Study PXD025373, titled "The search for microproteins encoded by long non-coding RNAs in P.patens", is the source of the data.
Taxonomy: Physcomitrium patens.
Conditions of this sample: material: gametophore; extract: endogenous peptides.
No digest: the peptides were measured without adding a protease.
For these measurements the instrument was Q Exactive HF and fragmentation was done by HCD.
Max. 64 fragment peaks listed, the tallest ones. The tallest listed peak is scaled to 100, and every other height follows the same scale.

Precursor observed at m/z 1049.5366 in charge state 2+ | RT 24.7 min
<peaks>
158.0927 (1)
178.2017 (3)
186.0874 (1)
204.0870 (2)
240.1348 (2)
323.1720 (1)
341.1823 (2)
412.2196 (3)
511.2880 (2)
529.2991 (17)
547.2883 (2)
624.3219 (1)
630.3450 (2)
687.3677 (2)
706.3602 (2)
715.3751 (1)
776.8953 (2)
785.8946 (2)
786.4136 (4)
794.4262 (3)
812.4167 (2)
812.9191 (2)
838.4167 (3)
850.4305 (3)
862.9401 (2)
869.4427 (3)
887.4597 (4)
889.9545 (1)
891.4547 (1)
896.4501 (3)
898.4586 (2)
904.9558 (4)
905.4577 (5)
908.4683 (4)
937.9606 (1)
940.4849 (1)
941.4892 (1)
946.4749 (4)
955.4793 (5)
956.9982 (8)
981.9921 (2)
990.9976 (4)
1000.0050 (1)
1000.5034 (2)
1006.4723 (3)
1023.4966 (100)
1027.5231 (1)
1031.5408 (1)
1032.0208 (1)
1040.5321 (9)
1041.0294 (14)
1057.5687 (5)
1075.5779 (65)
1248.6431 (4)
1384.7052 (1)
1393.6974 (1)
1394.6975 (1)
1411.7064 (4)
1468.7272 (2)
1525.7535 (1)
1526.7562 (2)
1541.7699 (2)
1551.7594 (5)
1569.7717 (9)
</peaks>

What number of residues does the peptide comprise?
A total of 21 residues.

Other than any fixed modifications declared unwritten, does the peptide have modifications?
No, none to report.

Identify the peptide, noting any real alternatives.
NAPGQRAVNDPKYGTPAATAV - near certain

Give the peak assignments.
b10 1023.4966
y11 1075.5779
y6 529.2991
parent-NH3++ 1041.0294
parent-H2O++ 1040.5321
b15 1569.7717
y19++ 956.9982
y11-H2O 1057.5687
b15-H2O 1551.7594
b19++ 955.4793
b18++ M+1 905.4577
b20++ 990.9976
b13 1411.7064
b12 1248.6431
b9 908.4683
b19-H2O++ 946.4749
b18++ 904.9558
b17++ 869.4427
y9 850.4305
b10-NH3 1006.4723
b8 794.4262
internal PAATA 412.2196
b18-NH3++ 896.4501
internal PAA 240.1348
internal PKYGT 547.2883
b14 1468.7272
internal DPK 341.1823
b20-H2O++ 981.9921
y6-H2O 511.2880
y7 630.3450
y8 687.3677
b13++ 706.3602
b13-H2O M+1 1394.6975
b13-H2O 1393.6974
a2 158.0927
b6 624.3219
b2 186.0874

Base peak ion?
Peak m/z 1023.4966 -> b10: the first 10 residues (NAPGQRAVND), charge 1+.